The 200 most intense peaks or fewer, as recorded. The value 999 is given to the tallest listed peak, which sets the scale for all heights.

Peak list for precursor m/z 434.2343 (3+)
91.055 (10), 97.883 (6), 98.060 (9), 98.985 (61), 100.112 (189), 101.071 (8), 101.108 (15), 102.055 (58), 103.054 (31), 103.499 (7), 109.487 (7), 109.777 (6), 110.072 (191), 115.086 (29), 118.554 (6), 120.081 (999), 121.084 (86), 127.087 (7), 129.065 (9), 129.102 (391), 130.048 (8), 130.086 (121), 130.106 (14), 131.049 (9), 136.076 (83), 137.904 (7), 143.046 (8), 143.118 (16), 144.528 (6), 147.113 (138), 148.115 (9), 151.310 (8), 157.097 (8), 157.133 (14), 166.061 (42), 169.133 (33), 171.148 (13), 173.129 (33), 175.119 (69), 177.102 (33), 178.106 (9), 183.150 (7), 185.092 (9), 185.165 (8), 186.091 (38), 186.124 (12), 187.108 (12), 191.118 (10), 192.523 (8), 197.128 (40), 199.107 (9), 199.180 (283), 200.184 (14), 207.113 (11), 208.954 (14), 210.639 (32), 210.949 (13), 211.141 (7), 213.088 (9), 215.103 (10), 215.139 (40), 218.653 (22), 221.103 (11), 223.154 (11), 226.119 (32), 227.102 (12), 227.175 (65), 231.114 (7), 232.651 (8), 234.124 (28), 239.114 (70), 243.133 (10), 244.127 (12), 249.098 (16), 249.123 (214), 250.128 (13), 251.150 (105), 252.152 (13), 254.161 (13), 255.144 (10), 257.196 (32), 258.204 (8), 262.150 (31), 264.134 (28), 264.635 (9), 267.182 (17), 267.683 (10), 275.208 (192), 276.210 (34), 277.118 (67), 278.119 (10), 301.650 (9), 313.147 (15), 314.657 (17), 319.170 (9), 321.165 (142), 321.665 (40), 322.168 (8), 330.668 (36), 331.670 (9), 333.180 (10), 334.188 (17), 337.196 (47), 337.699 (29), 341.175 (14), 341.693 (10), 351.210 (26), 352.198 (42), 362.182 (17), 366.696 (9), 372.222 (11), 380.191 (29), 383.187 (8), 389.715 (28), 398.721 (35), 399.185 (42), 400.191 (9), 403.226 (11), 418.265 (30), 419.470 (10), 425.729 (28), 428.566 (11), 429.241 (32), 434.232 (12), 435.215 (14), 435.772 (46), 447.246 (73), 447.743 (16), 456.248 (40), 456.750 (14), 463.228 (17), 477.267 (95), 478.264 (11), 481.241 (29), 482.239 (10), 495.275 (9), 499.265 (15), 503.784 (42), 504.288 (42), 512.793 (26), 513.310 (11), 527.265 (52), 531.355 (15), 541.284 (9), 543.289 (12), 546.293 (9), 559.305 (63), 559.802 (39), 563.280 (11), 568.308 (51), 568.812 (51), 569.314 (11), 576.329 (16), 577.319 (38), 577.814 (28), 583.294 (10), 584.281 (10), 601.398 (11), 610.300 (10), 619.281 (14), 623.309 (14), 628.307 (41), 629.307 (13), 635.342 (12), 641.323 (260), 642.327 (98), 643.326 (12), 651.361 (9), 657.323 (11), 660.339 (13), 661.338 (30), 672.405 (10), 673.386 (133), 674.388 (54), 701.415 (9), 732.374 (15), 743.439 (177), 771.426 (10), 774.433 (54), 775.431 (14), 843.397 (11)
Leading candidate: FEIHTPVSDKK
Match confidence: secure
Chemical formula: C59H93N15O18
Calculated mass: 1299.6823 Da
Precursor error: -0.9 ppm
Observed mass: 1299.681 Da
Stretches of unproven order: S8-D9
Fragment ions: 120.081: Imm-F | 129.102: y1-H2O | 249.123: a2 | 275.208: y2 | 110.072: Imm-H | 147.113: y1 | 673.386: y6 | 130.086: y1-NH3 | 251.150: internal-IH | 477.267: y4 | 121.084: Imm-F 13C | 447.246: y8-H2O^2 | 239.114: internal-HT | 277.118: b2 | 559.305: y5-NH3 | 102.055: Imm-E | 774.433: y7 | 674.388: y6 13C | 527.265: b4 | 568.308: y10-H2O^2 | 568.812: y10-H2O^2 13C | 337.196: y6^2 | 503.784: y9-H2O^2 | 504.288: y9-H2O^2 13C | 352.198: internal-IHT | 399.185: internal-PVSD | 628.307: b5 | 456.248: y8^2 | 197.128: internal-PV | 215.139: internal-EI-CO | 577.319: y10^2 | 276.210: y2 13C | 169.133: internal-PV-CO | 257.196: y2-H2O | 481.241: internal-EIHT | 380.191: internal-EIH | 337.699: y6^2 13C | 264.134: b4^2 | 512.793: y9^2 | 362.182: internal-EIH-H2O | 334.188: internal-IHT-H2O | 314.657: b5^2 | 576.329: y5 | 447.743: y8-H2O^2 13C | 499.265: a4 | 101.108: Imm-K | 775.431: y7 13C | 130.106: y1-H2O 13C | 456.750: y8^2 13C | 252.152: internal-IH 13C | 250.128: a2 13C | 629.307: b5 13C | 434.232: precursor^3 | 187.108: y3-NH3^2 | 244.127: internal-DK | 372.222: y3-H2O | 569.314: y10-H2O^2 13C2 | 223.154: internal-IH-CO | 221.103: internal-HT-H2O | 610.300: b5-H2O | 278.119: b2 13C | 243.133: internal-EI | 199.107: internal-TP | 148.115: y1 13C | 400.191: internal-PVSD 13C | 264.635: b4^2 13C

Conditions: Sample: Homo sapiens. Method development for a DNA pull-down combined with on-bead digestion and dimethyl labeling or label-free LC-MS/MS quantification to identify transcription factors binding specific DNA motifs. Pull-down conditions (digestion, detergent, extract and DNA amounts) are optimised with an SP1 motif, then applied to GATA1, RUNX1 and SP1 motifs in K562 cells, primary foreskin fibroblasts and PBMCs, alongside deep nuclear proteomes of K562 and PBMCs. Protease for the digest: trypsin. Precursors were fragmented using HCD.